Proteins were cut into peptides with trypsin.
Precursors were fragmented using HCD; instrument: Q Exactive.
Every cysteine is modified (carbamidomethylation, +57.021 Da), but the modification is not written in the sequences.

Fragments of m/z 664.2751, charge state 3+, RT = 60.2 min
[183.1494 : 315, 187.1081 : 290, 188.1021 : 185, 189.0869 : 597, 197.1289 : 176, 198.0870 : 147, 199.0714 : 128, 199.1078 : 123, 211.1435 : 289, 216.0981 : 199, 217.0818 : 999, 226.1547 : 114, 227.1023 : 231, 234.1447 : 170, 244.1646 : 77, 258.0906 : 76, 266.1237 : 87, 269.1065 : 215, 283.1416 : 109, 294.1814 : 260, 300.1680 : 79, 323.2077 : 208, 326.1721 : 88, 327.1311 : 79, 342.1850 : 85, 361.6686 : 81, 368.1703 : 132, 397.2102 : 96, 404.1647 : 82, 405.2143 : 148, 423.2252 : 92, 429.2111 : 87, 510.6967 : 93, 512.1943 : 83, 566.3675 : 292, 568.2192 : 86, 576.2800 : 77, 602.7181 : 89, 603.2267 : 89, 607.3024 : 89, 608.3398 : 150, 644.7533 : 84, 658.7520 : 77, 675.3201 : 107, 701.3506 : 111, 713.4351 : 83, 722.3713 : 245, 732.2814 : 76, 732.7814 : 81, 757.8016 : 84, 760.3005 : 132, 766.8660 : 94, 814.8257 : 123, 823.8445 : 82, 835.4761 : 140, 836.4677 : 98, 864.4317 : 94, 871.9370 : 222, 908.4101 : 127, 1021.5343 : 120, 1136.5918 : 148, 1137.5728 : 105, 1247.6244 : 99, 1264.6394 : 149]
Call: NTEPVLDSDGSYFMYSK and a potassium ion in place of a proton (+37.956 Da), position not fixed by the fragments
Estimated confidence: uncertain, 40%
Peak labels: b(2) = 216.10; a(2) = 188.10; y(2) = 234.14; b(2)-H2O = 198.09; b(2)-NH3 = 199.07; y(3)++ = 199.11; y(5) = 675.32; y(3) = 397.21; y(10)-H2O++ = 602.72; y(9)++ = 568.22; y(14)++ = 823.84; b(3)-H2O = 327.13